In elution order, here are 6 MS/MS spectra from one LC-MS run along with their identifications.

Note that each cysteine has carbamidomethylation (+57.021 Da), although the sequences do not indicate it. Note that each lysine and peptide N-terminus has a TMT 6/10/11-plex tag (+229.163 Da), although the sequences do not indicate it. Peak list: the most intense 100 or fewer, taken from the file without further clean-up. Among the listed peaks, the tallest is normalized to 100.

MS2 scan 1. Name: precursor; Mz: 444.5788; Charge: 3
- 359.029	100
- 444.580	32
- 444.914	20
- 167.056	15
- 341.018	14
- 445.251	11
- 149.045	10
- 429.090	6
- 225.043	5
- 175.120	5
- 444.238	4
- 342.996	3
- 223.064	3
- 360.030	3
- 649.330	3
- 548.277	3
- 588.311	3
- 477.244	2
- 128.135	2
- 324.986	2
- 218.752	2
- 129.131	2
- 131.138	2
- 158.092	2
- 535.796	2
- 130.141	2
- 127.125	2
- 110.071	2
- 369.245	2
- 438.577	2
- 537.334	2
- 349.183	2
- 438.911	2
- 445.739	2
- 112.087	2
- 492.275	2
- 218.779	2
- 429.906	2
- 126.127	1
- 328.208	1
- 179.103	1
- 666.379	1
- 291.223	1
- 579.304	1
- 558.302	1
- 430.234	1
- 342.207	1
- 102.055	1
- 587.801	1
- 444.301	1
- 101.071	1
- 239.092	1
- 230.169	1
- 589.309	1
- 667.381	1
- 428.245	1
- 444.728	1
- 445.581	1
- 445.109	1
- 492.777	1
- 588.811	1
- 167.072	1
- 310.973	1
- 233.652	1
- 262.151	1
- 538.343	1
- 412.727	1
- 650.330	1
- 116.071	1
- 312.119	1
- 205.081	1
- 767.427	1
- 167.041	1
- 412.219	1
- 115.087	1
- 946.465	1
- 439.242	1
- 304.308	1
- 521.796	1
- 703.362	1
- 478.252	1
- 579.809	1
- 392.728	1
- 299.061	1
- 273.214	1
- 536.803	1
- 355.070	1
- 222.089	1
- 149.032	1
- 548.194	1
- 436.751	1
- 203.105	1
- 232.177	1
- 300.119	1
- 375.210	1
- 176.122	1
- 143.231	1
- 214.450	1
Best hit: RPAETAQSSR
Probability correct: 0.90
PTMs: only the fixed ones
Share of listed intensity explained: 36%
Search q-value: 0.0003
Neutral mass: 1330.715 Da
Identified fragments:
ion	m/z
y1	175.120
y2	262.151
y3	349.183
y4	477.244
y5	548.277
y6	649.330
y9	946.465
b4²⁺	342.207
b5²⁺	392.728
b6²⁺	428.245
b7²⁺	492.275
b8²⁺	535.796
b9²⁺	579.304
y1-NH3	158.092
b2-NH3²⁺	233.652
b3-NH3	537.334
b4-NH3	666.379
b5-NH3	767.427
p-H2O³⁺	438.577
p³⁺	444.580
imm Q	101.071
imm E	102.055
imm R-NH3	112.087
whole tag	230.169
tag reporter	126.127
tag reporter	127.125
tag reporter	128.135
tag reporter	129.131
tag reporter	130.141
tag reporter	131.138
y1 M+1	176.122
p-H2O³⁺ M+1	438.911
p-H2O³⁺ M+2	439.242
p³⁺ M+1	444.914
p³⁺ M+2	445.251
p³⁺ M+3	445.581
y4 M+1	478.252
b7²⁺ M+1	492.777
b9²⁺ M+1	579.809
y6 M+1	650.330
b4-NH3 M+1	667.381

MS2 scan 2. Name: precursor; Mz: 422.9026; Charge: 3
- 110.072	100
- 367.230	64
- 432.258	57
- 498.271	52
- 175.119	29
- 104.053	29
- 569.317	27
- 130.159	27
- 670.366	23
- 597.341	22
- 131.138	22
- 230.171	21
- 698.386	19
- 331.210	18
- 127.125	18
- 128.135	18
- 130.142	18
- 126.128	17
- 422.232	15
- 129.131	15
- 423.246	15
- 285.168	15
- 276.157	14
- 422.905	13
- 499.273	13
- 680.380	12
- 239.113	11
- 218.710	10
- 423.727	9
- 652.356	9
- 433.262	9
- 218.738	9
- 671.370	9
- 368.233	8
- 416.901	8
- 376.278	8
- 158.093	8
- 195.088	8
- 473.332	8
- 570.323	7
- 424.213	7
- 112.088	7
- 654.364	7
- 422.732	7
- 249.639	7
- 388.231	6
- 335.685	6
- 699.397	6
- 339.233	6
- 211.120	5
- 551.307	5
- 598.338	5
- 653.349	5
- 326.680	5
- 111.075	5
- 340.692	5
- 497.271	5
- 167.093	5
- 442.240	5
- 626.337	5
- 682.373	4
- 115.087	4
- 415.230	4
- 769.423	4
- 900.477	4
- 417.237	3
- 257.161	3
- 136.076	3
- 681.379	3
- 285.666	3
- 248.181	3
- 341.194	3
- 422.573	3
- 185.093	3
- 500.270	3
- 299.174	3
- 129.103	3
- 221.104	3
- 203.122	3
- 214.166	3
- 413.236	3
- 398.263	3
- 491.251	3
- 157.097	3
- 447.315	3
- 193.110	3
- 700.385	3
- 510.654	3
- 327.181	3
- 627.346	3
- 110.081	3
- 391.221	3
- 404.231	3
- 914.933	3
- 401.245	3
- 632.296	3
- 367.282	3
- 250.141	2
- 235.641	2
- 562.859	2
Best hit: HMVTHTGVR
Probability correct: 0.99
PTMs: only the fixed ones
Share of listed intensity explained: 74%
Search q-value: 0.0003
Neutral mass: 1265.686 Da
Identified fragments:
ion	m/z
y1	175.119
y3	331.210
y4	432.258
y5	569.317
y6	670.366
y6²⁺	335.685
y8	900.477
b1	367.230
b2	498.271
b2²⁺	249.639
b3	597.341
b3²⁺	299.174
b4	698.386
y1-NH3	158.093
y2-NH3	257.161
y4-NH3	415.230
y5-H2O	551.307
y5-H2O²⁺	276.157
y6-H2O	652.356
y6-H2O²⁺	326.680
b4-H2O	680.380
b4-H2O²⁺	340.692
a1	339.233
p-H2O³⁺	416.901
p³⁺	422.905
GV-CO internal	129.103
GV internal	157.097
TH-CO internal	211.120
TH-H2O internal	221.104
TH internal	239.113
imm M	104.053
imm H	110.072
imm R-NH3	112.088
whole tag	230.171
tag reporter	126.128
tag reporter	127.125
tag reporter	128.135
tag reporter	129.131
tag reporter	130.142
tag reporter	131.138
imm H M+1	111.075
b2²⁺ M+1	250.141
y6-H2O²⁺ M+1	327.181
b4-H2O²⁺ M+1	341.194
b1 M+1	368.233
p-H2O³⁺ M+1	417.237
y4 M+1	433.262
b2 M+1	499.273
y5 M+1	570.323
y6 M+1	671.370
b4-H2O M+1	681.379

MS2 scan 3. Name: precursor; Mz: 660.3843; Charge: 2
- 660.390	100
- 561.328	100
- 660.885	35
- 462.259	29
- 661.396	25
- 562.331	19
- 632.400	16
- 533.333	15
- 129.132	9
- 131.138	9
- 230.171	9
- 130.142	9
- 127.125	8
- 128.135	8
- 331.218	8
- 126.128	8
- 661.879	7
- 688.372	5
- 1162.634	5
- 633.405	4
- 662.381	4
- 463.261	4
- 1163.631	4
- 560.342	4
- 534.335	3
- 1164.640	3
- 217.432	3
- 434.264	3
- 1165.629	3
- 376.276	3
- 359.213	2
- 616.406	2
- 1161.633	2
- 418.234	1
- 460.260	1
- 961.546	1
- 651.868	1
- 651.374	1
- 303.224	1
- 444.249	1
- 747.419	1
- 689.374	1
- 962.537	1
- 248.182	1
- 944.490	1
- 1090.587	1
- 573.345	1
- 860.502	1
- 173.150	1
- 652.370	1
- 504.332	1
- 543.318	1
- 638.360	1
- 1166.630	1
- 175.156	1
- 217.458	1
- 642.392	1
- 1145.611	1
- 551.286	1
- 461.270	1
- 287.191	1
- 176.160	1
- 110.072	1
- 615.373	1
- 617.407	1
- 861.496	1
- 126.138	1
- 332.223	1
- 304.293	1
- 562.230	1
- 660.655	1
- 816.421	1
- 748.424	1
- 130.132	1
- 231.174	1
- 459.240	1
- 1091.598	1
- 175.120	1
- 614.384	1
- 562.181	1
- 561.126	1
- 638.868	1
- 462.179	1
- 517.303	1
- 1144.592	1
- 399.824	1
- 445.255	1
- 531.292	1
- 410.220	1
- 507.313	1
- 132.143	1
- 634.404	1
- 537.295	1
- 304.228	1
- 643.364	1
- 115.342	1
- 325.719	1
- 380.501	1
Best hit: ETLDQQK
Probability correct: 0.99
PTMs: only the fixed ones
Share of listed intensity explained: 22%
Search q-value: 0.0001
Source protein: Coatomer subunit alpha (Copa, G3V6T1)
Protein positions: 1079-1085
Neutral mass: 1318.754 Da
Identified fragments:
ion	m/z
y1	376.276
y2	504.332
y3	632.400
y4	747.419
y5	860.502
y6	961.546
b1	359.213
b2	460.260
b3	573.345
b4	688.372
b6	944.490
y3-H2O	614.384
y3-NH3	615.373
a1	331.218
p-H2O²⁺	651.374
p-NH3²⁺	651.868
whole tag	230.171
tag reporter	126.128
tag reporter	127.125
tag reporter	128.135
tag reporter	129.132
tag reporter	130.132
tag reporter	130.142
tag reporter	131.138
tag reporter M+1	132.143
whole tag M+1	231.174
a1 M+1	332.223
y3 M+1	633.405
y3 M+2	634.404
p-NH3²⁺ M+1	652.370
b4 M+1	689.374
y4 M+1	748.424

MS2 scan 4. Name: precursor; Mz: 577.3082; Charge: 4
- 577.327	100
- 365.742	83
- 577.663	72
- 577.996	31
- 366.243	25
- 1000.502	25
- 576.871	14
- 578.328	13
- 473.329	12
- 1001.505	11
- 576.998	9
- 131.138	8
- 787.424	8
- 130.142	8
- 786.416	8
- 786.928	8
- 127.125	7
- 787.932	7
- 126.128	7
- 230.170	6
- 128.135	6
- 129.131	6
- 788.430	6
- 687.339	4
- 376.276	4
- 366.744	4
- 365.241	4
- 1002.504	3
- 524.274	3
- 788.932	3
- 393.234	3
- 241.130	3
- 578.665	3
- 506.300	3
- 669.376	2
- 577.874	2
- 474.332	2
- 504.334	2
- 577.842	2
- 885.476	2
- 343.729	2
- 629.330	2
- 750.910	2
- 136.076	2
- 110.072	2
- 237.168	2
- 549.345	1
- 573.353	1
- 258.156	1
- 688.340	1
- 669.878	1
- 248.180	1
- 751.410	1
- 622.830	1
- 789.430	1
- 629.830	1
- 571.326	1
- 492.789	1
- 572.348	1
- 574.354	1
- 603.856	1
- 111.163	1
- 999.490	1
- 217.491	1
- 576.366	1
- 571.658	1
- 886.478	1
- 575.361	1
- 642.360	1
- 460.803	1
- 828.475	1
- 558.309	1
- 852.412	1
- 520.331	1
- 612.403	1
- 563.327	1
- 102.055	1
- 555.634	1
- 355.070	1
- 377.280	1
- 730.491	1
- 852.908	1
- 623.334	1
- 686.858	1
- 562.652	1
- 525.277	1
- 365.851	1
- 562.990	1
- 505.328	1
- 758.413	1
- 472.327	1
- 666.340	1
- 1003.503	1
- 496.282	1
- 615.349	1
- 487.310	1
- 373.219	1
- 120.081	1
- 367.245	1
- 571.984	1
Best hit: RGDALIEMESEQDVQK
Probability correct: 0.90
PTMs: only the fixed ones
Share of listed intensity explained: 11%
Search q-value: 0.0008
Source protein: G-rich sequence factor 1 (Grsf1, A0A8I6G4I5)
Protein positions: 338-353
Neutral mass: 2305.204 Da
Identified fragments:
ion	m/z
y1	376.276
y2	504.334
b3	558.309
b7²⁺	492.789
b9²⁺	622.830
b10²⁺	666.340
b13²⁺	852.412
y2-NH3	487.310
y5-H2O	828.475
imm E	102.055
whole tag	230.170
tag reporter	126.128
tag reporter	127.125
tag reporter	128.135
tag reporter	129.131
tag reporter	130.142
tag reporter	131.138
y1 M+1	377.280
b9²⁺ M+1	623.334
b13²⁺ M+1	852.908

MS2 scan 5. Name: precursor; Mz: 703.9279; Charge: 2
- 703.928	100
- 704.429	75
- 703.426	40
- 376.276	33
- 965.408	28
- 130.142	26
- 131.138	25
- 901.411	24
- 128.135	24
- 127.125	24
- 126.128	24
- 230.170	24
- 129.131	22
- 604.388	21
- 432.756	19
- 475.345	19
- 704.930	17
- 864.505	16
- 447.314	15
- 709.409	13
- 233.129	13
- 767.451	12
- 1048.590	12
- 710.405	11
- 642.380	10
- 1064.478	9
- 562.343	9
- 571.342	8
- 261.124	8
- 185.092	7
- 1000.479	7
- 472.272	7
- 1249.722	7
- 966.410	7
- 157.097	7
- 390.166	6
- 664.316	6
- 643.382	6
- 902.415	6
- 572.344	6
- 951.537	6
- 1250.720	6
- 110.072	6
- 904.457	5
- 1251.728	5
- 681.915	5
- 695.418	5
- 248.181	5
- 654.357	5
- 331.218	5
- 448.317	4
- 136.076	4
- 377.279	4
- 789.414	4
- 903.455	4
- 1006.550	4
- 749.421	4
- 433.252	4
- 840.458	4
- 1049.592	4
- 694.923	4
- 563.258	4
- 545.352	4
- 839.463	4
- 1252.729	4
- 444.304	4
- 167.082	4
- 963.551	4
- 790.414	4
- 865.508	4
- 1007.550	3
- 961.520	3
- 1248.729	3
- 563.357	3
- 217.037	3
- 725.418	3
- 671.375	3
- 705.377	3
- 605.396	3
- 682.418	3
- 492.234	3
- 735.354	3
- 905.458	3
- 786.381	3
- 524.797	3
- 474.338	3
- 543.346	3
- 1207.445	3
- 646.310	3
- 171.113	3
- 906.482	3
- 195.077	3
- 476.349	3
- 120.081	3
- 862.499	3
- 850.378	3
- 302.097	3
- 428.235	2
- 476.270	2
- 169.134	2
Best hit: TITINCVK
Probability correct: 0.99
PTMs: only the fixed ones
Share of listed intensity explained: 47%
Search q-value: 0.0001
Source protein: RCR-type E3 ubiquitin transferase (Mycbp2, A0A8I6A2N3)
Protein positions: 3971-3978
Neutral mass: 1405.841 Da
Identified fragments:
ion	m/z
y1	376.276
y2	475.345
y4	749.421
y5	862.499
y6	963.551
b1	331.218
b2	444.304
b3	545.352
p-H2O²⁺	694.923
p-NH3²⁺	695.418
p²⁺	703.928
whole tag	230.170
tag reporter	126.128
tag reporter	127.125
tag reporter	128.135
tag reporter	129.131
tag reporter	130.142
tag reporter	131.138
y1 M+1	377.279
y2 M+1	476.349
p²⁺ M+1	704.429
p²⁺ M+2	704.930

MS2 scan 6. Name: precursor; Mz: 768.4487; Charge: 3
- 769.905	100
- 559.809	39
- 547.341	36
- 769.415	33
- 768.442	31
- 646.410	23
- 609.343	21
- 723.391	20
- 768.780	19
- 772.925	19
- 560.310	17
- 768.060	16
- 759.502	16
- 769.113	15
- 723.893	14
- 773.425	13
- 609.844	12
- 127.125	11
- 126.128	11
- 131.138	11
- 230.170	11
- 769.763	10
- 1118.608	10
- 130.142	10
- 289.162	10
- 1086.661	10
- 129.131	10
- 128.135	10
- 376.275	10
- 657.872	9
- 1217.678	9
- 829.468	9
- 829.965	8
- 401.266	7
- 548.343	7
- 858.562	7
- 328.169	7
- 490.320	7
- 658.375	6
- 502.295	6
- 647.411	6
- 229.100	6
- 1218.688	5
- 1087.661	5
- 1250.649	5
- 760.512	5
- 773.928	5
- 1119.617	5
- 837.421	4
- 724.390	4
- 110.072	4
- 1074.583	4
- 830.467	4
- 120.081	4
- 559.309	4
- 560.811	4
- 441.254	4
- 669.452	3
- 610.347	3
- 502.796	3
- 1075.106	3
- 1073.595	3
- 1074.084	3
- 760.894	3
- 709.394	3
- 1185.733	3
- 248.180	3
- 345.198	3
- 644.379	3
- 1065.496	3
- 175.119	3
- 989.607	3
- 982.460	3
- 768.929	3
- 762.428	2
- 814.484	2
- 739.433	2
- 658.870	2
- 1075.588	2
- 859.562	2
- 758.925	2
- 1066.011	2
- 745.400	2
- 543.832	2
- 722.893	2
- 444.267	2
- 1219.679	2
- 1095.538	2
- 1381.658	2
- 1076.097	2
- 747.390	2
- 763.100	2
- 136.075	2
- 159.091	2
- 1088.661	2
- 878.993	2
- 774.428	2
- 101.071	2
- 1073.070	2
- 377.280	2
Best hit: VKDSDDVPMVLVGNK
Probability correct: 0.98
PTMs: only the fixed ones
Share of listed intensity explained: 67%
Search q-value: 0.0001
Neutral mass: 2302.324 Da
Identified fragments:
ion	m/z
y1	376.275
y2	490.320
y3	547.341
y4	646.410
y5	759.502
y6	858.562
y7	989.607
y8	1086.661
y8²⁺	543.832
y9	1185.733
b3²⁺	401.266
b5²⁺	502.295
b6	1118.608
b6²⁺	559.809
b7	1217.678
b7²⁺	609.343
b8²⁺	657.872
b9²⁺	723.391
b10²⁺	772.925
b11²⁺	829.468
b12²⁺	878.993
p³⁺	768.442
PM internal	229.100
VPM internal	328.169
PMVL internal	441.254
whole tag	230.170
tag reporter	126.128
tag reporter	127.125
tag reporter	128.135
tag reporter	129.131
tag reporter	130.142
tag reporter	131.138
y1 M+1	377.280
b5²⁺ M+1	502.796
y3 M+1	548.343
b6²⁺ M+1	560.310
b6²⁺ M+2	560.811
b7²⁺ M+1	609.844
b7²⁺ M+2	610.347
y4 M+1	647.411
b8²⁺ M+1	658.375
b9²⁺ M+1	723.893
b9²⁺ M+2	724.390
y5 M+1	760.512
p³⁺ M+1	768.780
p³⁺ M+2	769.113
b10²⁺ M+1	773.425
b10²⁺ M+2	773.928
b10²⁺ M+3	774.428
b11²⁺ M+1	829.965
b11²⁺ M+2	830.467
y6 M+1	859.562
y8 M+1	1087.661
y8 M+2	1088.661
b6 M+1	1119.617
b7 M+1	1218.688

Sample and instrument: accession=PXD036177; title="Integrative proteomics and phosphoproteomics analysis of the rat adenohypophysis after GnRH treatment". Taxonomy: Rattus norvegicus. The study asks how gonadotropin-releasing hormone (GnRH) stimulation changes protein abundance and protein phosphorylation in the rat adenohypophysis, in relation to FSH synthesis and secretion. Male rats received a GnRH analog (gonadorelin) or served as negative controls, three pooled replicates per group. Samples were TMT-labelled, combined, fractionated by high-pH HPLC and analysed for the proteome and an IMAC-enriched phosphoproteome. Protein digestion was performed with trypsin. The peptide ions were fragmented by HCD; the mass spectrometer was Q Exactive HF.